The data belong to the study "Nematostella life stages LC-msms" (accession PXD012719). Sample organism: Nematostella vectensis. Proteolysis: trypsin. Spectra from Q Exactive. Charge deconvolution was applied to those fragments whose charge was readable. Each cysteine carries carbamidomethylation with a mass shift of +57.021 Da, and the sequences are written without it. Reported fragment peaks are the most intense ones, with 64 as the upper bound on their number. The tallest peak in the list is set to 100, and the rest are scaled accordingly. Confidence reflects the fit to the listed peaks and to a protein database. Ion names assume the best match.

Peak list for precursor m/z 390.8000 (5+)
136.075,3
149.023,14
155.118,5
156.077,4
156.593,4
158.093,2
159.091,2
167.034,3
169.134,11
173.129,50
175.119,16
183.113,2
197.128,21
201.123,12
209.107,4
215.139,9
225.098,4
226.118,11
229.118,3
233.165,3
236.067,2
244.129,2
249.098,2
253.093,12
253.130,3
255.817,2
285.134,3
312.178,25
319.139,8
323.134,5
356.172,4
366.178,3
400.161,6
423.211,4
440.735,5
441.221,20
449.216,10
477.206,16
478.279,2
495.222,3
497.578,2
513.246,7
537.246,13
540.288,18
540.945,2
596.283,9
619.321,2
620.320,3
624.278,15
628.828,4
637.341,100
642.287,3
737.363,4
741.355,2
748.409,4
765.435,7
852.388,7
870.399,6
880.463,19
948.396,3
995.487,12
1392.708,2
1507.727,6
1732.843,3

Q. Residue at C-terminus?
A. Arginine [R].

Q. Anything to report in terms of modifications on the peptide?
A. None.

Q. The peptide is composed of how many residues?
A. Length: 16 residues.

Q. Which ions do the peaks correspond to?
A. y2^2 156.593, y1-NH3 158.093, internal PV-CO 169.134, a2 173.129, y1 175.119, b2-H2O 183.113, internal PV 197.128, b2 201.123, internal DH-CO 225.098, internal VE 229.118, internal DK 244.129, internal DH 253.093, y6^3 255.817, internal HF 285.134, y2 312.178, internal LDH 366.178, internal DHF 400.161, y3-H2O 423.211, y7^2 440.735, y3 441.221, internal ELDH 495.222, internal LDHF 513.246, y4 540.288, y13^3 540.945, y5-NH3 620.320, y5 637.341, y6-NH3 748.409, y6 765.435, y7 880.463, y8 995.487, y11 1392.708, y12 1507.727, y14-NH3 1732.843

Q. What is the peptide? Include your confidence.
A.
1. TVELDHFLDDKPVEHR (prob. 99%)

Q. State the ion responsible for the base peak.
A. At m/z 637.341: y5, corresponding to the last 5 residues (PVEHR), charge 1+.